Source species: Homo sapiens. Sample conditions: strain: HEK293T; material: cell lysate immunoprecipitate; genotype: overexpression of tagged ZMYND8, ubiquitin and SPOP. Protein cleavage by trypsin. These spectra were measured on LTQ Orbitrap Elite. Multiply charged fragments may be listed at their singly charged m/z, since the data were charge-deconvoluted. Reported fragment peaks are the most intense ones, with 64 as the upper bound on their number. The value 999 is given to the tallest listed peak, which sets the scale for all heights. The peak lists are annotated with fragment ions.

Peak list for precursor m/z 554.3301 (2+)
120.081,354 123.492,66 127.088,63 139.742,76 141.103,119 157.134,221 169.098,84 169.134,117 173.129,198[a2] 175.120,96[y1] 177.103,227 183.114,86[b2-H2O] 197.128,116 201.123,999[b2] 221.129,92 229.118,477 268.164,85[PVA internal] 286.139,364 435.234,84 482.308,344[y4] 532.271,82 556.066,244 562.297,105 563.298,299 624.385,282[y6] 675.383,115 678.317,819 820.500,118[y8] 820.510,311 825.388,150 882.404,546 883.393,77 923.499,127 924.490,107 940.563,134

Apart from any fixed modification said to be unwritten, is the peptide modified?
None.

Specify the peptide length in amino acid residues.
11 residues long.

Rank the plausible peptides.
SLSPVAAPPLR
Match confidence: very high